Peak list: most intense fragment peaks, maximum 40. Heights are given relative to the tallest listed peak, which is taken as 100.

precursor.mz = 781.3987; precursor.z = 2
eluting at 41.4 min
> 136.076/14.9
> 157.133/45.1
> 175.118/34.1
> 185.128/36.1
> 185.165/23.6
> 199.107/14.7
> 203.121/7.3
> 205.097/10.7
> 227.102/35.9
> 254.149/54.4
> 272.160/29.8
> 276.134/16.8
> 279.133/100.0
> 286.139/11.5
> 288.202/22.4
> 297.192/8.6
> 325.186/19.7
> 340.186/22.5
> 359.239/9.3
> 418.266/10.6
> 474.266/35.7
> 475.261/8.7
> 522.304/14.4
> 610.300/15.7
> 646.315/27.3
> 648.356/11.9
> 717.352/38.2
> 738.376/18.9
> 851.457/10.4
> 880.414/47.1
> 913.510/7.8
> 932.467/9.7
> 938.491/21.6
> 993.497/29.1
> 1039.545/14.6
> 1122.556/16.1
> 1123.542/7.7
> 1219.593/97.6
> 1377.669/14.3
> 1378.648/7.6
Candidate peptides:
1. ALSAPELYAGDGELR: 99%
PTMs: none
Formula: C68H108N18O24
Monoisotopic mass: 1560.7784 Da
Matched intensity: 65%
Bond coverage: 10 of 14
Neutral mass: 1560.783 Da
Order not fixed by the main ion series: A1-L2, P5-E6, G10-D11, G12-E13
Interpreted peaks:
> 136.076/14.9 <imm Y>
> 157.133/45.1 <a2>
> 175.118/34.1 <y1>
> 185.128/36.1 <b2>
> 185.165/23.6 <?>
> 199.107/14.7 <internal PE-CO>
> 203.121/7.3 <?>
> 205.097/10.7 <?>
> 227.102/35.9 <internal PE>
> 254.149/54.4 <b3-H2O>
> 272.160/29.8 <b3>
> 276.134/16.8 <?>
> 279.133/100.0 <?>
> 286.139/11.5 <?>
> 288.202/22.4 <y2>
> 297.192/8.6 <?>
> 325.186/19.7 <b4-H2O>
> 340.186/22.5 <internal PEL>
> 359.239/9.3 <?>
> 418.266/10.6 <?>
> 474.266/35.7 <y4>
> 475.261/8.7 <?>
> 522.304/14.4 <?>
> 610.300/15.7 <y11++>
> 646.315/27.3 <y6>
> 648.356/11.9 <?>
> 717.352/38.2 <y7>
> 738.376/18.9 <?>
> 851.457/10.4 <?>
> 880.414/47.1 <y8>
> 913.510/7.8 <?>
> 932.467/9.7 <?>
> 938.491/21.6 <?>
> 993.497/29.1 <y9>
> 1039.545/14.6 <?>
> 1122.556/16.1 <?>
> 1123.542/7.7 <?>
> 1219.593/97.6 <y11>
> 1377.669/14.3 <y13>
> 1378.648/7.6 <?>

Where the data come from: Digestion: trypsin. The instrument in this experiment was Q Exactive; ions were fragmented by HCD.